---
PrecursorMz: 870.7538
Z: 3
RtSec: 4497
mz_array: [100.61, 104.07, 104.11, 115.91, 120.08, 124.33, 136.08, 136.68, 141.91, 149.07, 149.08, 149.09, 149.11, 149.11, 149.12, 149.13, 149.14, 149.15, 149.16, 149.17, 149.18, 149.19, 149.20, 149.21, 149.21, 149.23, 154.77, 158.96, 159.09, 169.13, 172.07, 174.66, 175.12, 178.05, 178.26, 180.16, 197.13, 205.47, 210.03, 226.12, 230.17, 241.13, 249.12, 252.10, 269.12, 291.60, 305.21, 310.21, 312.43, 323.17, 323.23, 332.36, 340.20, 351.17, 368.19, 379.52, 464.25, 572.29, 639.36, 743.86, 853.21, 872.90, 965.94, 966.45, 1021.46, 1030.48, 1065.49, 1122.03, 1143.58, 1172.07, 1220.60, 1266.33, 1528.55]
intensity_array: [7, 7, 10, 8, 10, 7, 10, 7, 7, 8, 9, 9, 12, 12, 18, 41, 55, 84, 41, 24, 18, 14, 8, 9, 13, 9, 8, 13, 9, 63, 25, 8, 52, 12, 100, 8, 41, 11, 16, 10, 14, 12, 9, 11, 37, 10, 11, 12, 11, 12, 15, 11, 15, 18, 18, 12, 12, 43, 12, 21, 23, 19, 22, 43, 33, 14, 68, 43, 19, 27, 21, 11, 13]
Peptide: GNPVIAQWEEVEDASEEAPLRDR - 90%
Modifications: none
Elemental formula: C111H172N32O41
Calculated monoisotopic mass: 2609.2358 Da
Precursor error: +1.5 ppm
Explained intensity: 36%
Bonds covered: 9 of 22
Protein: Isoform 2 of Sarcalumenin (Srl, Q7TQ48-1)
Protein positions: 450-472
Taxon: Mus musculus
Stretches of unproven order: G1-N2, A6-Q7, V11-D13, A14-D22
Interpreted peaks: 175.12 is y1, 1143.58 is y10, 572.29 is y10²⁺, 743.86 is y13²⁺, 872.90 is y15²⁺, 965.94 is y16²⁺, 1065.49 is y18²⁺, 1122.03 is y19²⁺, 172.07 is b2, 269.12 is b3, 368.19 is b4, 639.36 is y5-NH3, 1021.46 is y17-NH3²⁺, 252.10 is b3-NH3, 351.17 is b4-NH3, 464.25 is b5-NH3, 241.13 is a3, 340.20 is a4, 310.21 is int(PVI), 159.09 is imm(W), 966.45 is y16²⁺ isotope

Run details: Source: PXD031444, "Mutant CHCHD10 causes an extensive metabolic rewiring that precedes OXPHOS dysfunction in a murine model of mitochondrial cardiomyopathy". Sample from Mus musculus. Digested with trypsin. Note that the data were acquired on Orbitrap Fusion Lumos with HCD fragmentation.